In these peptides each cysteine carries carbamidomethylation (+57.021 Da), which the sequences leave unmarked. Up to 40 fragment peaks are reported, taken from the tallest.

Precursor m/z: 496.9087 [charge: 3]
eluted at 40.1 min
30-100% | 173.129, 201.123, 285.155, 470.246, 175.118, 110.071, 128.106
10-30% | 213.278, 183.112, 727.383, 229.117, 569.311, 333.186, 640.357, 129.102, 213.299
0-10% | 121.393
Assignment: VTVEDSMSAVHASR - 99%
Monoisotopic mass: 1487.7038 Da; Intensity explained: 73%; Order not shown by the fragments: V1-T2, V3-M7, A12-S13
Ion assignments: immonium H (110.07) | a2 (173.13) | y1 (175.12) | b2-H2O (183.11) | b2 (201.12) | internal-VE (229.12) | y3 (333.19) | y4 (470.25) | y5 (569.31) | y6 (640.36) | y7 (727.38)

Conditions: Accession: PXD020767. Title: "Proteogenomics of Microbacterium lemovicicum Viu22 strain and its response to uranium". Organism of origin: Microbacterium sp. LEw-1055. Sample details: strain: Viu22. Proteolytic enzyme: trypsin. MS/MS acquired on Q Exactive HF.